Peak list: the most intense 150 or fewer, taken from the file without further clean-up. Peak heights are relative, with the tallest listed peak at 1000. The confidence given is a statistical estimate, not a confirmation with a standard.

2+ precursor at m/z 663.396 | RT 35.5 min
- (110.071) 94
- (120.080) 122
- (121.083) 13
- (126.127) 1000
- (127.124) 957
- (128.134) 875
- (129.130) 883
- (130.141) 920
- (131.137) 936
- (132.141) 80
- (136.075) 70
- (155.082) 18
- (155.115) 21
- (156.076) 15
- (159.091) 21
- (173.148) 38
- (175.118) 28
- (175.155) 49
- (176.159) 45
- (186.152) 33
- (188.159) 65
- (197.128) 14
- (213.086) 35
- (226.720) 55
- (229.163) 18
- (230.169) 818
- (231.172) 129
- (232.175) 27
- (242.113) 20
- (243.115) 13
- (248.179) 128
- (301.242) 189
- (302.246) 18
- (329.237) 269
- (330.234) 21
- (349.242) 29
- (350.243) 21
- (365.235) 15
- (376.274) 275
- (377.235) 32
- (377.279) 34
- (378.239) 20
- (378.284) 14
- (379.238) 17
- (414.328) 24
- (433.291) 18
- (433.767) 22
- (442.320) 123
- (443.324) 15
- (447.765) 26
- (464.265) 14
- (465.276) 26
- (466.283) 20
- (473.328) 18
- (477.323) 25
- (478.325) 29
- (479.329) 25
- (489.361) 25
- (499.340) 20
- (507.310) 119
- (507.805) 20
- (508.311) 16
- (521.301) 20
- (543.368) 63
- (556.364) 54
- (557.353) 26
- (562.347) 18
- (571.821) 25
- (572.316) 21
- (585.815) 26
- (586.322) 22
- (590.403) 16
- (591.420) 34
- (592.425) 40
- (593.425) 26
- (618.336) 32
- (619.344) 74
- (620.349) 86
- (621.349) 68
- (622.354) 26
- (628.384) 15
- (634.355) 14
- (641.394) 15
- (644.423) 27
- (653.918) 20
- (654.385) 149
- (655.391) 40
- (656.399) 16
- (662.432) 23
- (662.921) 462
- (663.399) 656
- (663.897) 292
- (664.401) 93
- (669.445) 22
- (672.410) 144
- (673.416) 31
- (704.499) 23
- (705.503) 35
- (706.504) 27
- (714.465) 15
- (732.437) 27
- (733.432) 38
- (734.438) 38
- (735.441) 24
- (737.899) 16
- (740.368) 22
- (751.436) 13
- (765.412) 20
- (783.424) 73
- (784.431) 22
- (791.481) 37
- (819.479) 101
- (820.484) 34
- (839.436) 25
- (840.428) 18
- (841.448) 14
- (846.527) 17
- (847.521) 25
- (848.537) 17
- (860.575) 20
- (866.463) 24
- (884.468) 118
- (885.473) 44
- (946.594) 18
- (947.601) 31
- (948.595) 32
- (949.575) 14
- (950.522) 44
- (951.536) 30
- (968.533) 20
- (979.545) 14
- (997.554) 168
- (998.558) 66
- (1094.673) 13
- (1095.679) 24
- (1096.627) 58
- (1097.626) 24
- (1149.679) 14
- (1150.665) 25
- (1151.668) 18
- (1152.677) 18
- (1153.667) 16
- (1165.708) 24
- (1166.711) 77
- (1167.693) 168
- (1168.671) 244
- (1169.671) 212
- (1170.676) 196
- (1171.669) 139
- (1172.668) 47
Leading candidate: (tmt)-VLTEFMK(tmt) - 99%
PTMs: a TMT 6/10/11-plex tag on the N-terminus and a TMT 6/10/11-plex tag on K7; Calculated monoisotopic mass: 1324.7830 Da; Bond coverage: 6 of 6; Measured neutral mass: 1324.777 Da
Fragment assignments:
120.080: F immonium
121.083: F immonium 13C
126.127: reporter
127.124: reporter
128.134: reporter
129.130: reporter
130.141: reporter
131.137: reporter
132.141: reporter 13C
230.169: whole tag
231.172: whole tag 13C
232.175: whole tag 13C2
301.242: a1
302.246: a1 13C
329.237: b1
330.234: b1 13C
376.274: y1
377.279: y1 13C
378.284: y1 13C2
414.328: a2
442.320: b2
443.324: b2 13C
507.310: y2
508.311: y2 13C
543.368: b3
644.423: a4
654.385: y3
655.391: y3 13C
656.399: y3 13C2
663.399: precursor 2+
663.897: precursor 2+ 13C
664.401: precursor 2+ 13C2
672.410: b4
673.416: b4 13C
765.412: y4-H2O
783.424: y4
784.431: y4 13C
791.481: a5
819.479: b5
820.484: b5 13C
866.463: y5-H2O
884.468: y5
885.473: y5 13C
950.522: b6
951.536: b6 13C
979.545: y6-H2O
997.554: y6
998.558: y6 13C

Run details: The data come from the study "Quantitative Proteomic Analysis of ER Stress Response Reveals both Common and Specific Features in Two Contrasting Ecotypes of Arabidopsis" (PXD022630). Material from Arabidopsis thaliana was analysed. Sample details: material: whole seedlings. The proteins were cleaved with trypsin. The measurements used Q Exactive as the mass spectrometer and HCD for fragmentation.